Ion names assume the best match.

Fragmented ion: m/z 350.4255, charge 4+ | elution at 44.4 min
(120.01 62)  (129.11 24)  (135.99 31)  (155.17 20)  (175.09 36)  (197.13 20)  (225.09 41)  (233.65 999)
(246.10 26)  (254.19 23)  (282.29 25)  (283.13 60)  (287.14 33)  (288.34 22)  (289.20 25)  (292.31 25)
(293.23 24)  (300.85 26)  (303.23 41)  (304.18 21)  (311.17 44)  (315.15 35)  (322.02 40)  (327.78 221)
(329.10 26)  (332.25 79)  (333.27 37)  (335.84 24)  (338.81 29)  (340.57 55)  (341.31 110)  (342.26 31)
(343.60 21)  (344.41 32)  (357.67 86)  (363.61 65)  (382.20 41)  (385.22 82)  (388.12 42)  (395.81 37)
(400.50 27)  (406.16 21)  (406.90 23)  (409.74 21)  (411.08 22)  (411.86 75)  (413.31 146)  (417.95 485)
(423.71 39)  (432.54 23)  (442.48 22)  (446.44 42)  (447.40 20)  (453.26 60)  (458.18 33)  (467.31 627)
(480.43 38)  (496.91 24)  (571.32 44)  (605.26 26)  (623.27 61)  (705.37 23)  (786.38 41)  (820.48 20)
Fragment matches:
175.09  y1 +R
303.23  y2 +K
233.65  y3++ +Y
417.95  y10+++
311.17  b2 +FY
705.37  b6
467.31  b8++ +LD
357.67  y9-H2O+++
283.13  a2
135.99  immonium Y
Candidates, best first:
- FYEHGALDYKR, 0.99
Mods: none | Molecular formula: C65H91N17O18 | Theoretical neutral mass: 1397.6728 Da | Mass error: +0.1 ppm | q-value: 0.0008 | Protein match: Penicillin binding protein 2 (pbpB, A0A0H3KCS5) | Position in protein: 118-128 | Protein's organism: Staphylococcus aureus | Observed mass: 1397.673 Da | Order not shown by the fragments: E3-A6, L7-D8

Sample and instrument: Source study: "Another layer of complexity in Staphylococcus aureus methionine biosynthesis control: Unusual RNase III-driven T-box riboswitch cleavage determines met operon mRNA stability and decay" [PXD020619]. The sample under study is from Staphylococcus aureus subsp. aureus str. Newman. The peptides come from proteins digested with trypsin. The peptide ions were fragmented by CID. The fragment scans are low resolution (about ±0.5 m/z).